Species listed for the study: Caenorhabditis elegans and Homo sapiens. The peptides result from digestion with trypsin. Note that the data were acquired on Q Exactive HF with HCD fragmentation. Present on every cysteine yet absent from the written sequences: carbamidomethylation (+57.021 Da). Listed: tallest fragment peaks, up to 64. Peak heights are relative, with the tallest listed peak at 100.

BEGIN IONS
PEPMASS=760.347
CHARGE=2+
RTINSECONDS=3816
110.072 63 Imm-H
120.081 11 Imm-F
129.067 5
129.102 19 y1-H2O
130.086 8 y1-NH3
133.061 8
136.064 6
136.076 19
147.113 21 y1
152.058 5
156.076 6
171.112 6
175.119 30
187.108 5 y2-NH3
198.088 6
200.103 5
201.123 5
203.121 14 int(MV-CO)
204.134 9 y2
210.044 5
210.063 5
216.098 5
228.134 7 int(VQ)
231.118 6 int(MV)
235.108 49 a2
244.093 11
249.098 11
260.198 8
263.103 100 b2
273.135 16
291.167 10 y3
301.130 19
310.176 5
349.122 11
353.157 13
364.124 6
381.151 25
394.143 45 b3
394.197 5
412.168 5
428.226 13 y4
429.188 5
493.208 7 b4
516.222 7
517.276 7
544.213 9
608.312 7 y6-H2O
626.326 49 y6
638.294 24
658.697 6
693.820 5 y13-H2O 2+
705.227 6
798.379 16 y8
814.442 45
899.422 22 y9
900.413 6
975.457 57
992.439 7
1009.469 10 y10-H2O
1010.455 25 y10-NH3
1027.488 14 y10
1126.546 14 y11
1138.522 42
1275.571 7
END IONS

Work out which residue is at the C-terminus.
K = lysine.

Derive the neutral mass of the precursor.
Evaluating 2 × (m/z − 1.00728) gives 1518.679 Da.

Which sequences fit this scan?
DFMVQTGDPTHSGK - secure

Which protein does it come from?
Peptidyl-prolyl cis-trans isomerase 10 (cyn-10, P52017, Caenorhabditis elegans), residues 48 to 61.